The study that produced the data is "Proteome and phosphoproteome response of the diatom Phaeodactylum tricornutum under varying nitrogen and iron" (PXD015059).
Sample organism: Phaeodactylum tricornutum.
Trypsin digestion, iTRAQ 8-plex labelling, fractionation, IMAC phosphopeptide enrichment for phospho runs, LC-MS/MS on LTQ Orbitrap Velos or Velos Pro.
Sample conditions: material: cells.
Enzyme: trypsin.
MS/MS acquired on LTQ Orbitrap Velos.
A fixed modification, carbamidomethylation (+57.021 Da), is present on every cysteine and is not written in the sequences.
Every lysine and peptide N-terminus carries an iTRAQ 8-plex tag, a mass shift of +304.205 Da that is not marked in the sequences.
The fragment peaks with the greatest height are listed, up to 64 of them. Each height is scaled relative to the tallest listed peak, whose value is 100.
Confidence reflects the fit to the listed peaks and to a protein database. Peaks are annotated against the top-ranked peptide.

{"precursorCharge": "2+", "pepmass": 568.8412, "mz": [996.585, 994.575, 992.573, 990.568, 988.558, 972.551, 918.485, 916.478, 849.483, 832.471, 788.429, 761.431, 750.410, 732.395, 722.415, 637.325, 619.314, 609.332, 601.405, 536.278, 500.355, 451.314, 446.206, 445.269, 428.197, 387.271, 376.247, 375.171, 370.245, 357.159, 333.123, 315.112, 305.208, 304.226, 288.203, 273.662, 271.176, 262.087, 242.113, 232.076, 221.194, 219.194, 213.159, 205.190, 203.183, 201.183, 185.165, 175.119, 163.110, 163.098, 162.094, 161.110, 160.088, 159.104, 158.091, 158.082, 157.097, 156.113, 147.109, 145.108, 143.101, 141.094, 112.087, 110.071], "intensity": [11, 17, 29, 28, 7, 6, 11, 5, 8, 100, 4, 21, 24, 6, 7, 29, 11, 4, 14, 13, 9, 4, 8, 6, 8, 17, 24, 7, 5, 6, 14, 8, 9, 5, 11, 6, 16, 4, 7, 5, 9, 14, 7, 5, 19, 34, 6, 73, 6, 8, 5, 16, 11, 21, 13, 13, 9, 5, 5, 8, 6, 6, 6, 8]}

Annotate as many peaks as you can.
y1 175.119
b3 637.325
b1 376.247
b4 750.410
y6 761.431
y3 387.271
y2-NH3 271.176
y5 601.405
b2 536.278
y1-NH3 158.091
b3-H2O 619.314
y2 288.203
y4 500.355
b5 849.483
a4 722.415
internal CTI 375.171
immonium R-NH3 112.087
b4-H2O 732.395
internal CTI-H2O 357.159
y3-NH3 370.245
a3 609.332

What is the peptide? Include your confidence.
ACTIVLR [very strong, 99%]